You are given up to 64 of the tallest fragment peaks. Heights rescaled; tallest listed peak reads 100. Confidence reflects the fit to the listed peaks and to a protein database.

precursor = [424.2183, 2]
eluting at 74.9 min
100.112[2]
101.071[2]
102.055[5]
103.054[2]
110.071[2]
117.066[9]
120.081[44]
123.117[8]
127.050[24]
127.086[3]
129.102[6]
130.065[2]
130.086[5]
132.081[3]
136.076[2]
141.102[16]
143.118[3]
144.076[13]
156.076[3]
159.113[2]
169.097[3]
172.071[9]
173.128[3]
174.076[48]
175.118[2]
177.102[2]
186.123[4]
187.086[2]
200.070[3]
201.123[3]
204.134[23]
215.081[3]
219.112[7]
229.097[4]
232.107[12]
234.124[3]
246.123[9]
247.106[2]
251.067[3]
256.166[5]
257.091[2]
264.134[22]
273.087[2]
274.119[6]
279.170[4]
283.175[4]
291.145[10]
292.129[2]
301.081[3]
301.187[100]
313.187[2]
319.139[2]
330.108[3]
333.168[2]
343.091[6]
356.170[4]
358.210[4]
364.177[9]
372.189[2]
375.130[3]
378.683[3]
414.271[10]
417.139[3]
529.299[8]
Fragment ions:
y3 301.187
y4 414.271
y5 529.299
b1 172.071
b2 319.139
y1-H2O 129.102
y1-NH3 130.086
y3-H2O 283.175
b3-NH3 417.139
a1 144.076
a2 291.145
immonium F 120.081
Possible sequences:
1) (+57.02)-NFDIGPK (70%)
2) (+57.02)-NFDIPGK (15%)
3) anything else (15%)
Observed mass: 846.422 Da

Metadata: Species sampled: Homo sapiens. Recorded for this sample: material: skin stratum corneum (tape strip); clinical group: normal skin. Proteolysis: trypsin. The fragmentation method was HCD, and the measurements were made on Q Exactive.